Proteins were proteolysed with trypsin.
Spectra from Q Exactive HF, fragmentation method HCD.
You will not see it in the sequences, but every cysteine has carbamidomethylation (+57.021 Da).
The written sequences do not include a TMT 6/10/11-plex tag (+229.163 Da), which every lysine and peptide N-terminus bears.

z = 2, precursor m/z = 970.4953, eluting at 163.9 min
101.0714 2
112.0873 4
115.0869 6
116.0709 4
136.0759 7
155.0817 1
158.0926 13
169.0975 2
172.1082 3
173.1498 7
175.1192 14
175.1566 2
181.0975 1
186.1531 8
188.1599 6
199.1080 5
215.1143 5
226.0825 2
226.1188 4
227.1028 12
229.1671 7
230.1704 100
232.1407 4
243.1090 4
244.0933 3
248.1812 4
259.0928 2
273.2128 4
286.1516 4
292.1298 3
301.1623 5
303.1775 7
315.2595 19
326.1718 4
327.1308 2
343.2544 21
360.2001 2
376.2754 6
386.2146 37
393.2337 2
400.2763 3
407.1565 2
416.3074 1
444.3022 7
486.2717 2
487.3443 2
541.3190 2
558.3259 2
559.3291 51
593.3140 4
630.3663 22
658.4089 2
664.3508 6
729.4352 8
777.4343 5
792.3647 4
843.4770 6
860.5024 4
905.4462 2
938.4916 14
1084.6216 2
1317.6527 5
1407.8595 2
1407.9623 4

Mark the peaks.
175.12 [y1]; 232.14 [y2]; 303.18 [y3]; 343.25 [b1]; 444.30 [b2]; 559.33 [b3]; 630.37 [b4]; 729.44 [b5]; 843.48 [b6]; 1084.62 [b8]; 158.09 [y1-NH3]; 215.11 [y2-NH3]; 286.15 [y3-NH3]; 386.21 [y4-CH4SO]; 792.36 [y7-CH4SO]; 905.45 [y8-CH4SO]; 1317.65 [y12-CH4SO]; 541.32 [b3-H2O]; 315.26 [a1]; 416.31 [a2]; 938.49 [prec-CH4SO^2]; 407.16 [internal-YQD]; 101.07 [immonium Q]; 112.09 [immonium R-NH3]; 136.08 [immonium Y]; 230.17 [cleaved tag]

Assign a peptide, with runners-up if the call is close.
LTDAVNQLYQDM(+15.99)AGR
ID confidence: very strong

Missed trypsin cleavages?
Missed cleavages: none.

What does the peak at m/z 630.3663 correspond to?
That peak, m/z 630.3663, is b4: the first 4 residues (LTDA), charge 1+.

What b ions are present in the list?
b1, b2, b3, b4, b5, b6 and b8.